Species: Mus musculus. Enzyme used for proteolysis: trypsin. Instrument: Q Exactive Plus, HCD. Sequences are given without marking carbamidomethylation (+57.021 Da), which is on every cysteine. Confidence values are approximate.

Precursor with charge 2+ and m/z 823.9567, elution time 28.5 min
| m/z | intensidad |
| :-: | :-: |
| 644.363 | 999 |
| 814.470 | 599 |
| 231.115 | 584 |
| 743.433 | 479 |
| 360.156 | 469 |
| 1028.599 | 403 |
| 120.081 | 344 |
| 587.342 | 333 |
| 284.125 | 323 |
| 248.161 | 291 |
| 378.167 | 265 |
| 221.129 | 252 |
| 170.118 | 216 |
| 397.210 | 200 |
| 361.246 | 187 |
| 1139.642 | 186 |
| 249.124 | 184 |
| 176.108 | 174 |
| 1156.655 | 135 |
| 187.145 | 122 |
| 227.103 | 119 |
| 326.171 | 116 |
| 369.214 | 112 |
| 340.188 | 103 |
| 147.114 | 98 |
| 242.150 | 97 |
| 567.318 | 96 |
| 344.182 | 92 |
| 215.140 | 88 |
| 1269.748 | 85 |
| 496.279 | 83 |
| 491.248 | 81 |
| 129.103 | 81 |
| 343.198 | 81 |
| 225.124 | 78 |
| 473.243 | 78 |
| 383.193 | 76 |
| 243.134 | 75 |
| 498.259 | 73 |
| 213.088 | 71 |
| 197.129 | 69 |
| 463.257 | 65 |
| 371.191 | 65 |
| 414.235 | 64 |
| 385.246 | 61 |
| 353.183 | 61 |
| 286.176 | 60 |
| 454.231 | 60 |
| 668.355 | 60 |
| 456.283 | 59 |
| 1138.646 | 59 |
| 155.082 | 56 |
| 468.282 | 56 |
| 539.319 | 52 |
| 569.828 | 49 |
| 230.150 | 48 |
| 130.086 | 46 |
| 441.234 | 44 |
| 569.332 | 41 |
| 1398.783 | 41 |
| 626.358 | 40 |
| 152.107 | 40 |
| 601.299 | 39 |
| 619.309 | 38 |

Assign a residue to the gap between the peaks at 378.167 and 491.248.
It works out to 113.081, which fits leucine or isoleucine (L/I) (residue mass 113.084).

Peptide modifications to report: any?
Yes, modified as follows: hydroxyisobutyrylation on K6.

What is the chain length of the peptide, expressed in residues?
The peptide is 14 residues long.

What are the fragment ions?
147.11 y1 +K | 248.16 y2 +T | 361.25 y3 +I | 587.34 y5 +PE | 644.36 y6 +G | 743.43 y7 +V | 814.47 y8 +A | 1028.60 y9 +K[hydroxyisobutyryl] | 1156.66 y10 +Q | 1269.75 y11 +L | 1398.78 y12 +E | 249.12 b2 +FT | 378.17 b3 +E | 491.25 b4 +L | 619.31 b5 +Q | 129.10 y1-H2O | 130.09 y1-NH3 | 230.15 y2-H2O | 569.33 y5-H2O | 626.36 y6-H2O | 1138.65 y10-H2O | 1139.64 y10-NH3 | 569.83 y10-H2O²⁺ | 231.12 b2-H2O | 360.16 b3-H2O | 473.24 b4-H2O | 601.30 b5-H2O | 221.13 a2 | 463.26 a4 | 155.08 internal-GP | 187.15 internal-IT-CO | 197.13 internal-IT-H2O | 215.14 internal-IT | 225.12 internal-EL-H2O | 227.10 internal-PE | 242.15 internal-LQ | 243.13 internal-EL | 284.13 internal-GPE | 286.18 internal-K[hydroxyisobutyryl]A | 326.17 internal-TEL-H2O | 340.19 internal-PEI | 343.20 internal-QK[hydroxyisobutyryl] | 344.18 internal-TEL | 353.18 internal-ELQ-H2O | 371.19 internal-ELQ | 383.19 internal-VGPE | 385.25 internal-K[hydroxyisobutyryl]AV | 397.21 internal-GPEI | 414.24 internal-QK[hydroxyisobutyryl]A | 441.23 internal-PEIT | 456.28 internal-LQK[hydroxyisobutyryl] | 120.08 imm F

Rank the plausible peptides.
FTELQK[hydroxyisobutyryl]AVGPEITK [very likely]

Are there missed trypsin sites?
It has none.